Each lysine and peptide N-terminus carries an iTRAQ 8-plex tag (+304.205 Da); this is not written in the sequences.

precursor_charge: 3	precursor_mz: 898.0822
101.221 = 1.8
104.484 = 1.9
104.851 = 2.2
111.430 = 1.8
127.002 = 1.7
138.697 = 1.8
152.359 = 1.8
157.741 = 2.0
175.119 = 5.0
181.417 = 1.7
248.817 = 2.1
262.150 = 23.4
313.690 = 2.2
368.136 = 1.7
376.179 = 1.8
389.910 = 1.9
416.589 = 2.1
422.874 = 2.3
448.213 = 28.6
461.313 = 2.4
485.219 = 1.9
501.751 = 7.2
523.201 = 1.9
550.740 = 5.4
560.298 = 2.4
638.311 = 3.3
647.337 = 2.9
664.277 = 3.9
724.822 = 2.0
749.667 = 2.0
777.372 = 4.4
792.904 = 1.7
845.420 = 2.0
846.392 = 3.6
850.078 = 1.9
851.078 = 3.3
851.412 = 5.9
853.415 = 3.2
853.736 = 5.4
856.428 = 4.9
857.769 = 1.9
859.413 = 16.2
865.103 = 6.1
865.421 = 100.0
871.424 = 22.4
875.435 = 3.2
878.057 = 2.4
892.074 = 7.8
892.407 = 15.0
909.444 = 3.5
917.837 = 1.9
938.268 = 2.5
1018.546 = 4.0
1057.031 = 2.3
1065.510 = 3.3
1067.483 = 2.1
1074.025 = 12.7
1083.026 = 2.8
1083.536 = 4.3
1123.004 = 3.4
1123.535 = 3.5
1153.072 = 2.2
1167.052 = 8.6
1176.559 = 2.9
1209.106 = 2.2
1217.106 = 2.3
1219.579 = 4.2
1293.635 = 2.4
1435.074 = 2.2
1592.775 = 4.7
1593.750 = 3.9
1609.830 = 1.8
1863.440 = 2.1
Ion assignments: 175.119 is y1+ | 262.150 is y2+ | 448.213 is y4+ | 664.277 is y6+ | 777.372 is y7+ | 550.740 is y9++ | 461.313 is b1+ | 1018.546 is b6+ | 560.298 is b7++ | 1293.635 is b9+ | 647.337 is b9++ | 1592.775 is b12+ | 1065.510 is b16++ | 1123.004 is b17++ | 846.392 is y8-H3PO4+ | 501.751 is y9-H3PO4++ | 1067.483 is y20-H3PO4++ | 909.444 is b14-H3PO4++ | 1074.025 is b17-H3PO4++ | 1167.052 is b19-H3PO4++ | 865.421 is precursor-H3PO4+++ | 892.074 is precursor-H2O+++ | 892.407 is precursor-NH3+++
Proposed peptide: RVEAEETSSPSDRS(ph)LTDGESR
Match probability: 0.99
Lower-ranked matches: none
Mods: phosphorylation on S14
Matched intensity: 61%
Bond coverage: 11 of 20
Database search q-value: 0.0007
Organism: Phaeodactylum tricornutum
Precursor neutral mass: 2691.225 Da

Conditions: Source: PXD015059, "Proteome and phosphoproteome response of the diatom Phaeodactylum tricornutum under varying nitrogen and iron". Sample species: Phaeodactylum tricornutum. Conditions of this sample: material: cells. Protein digestion was performed with trypsin. Data acquired on LTQ Orbitrap Velos.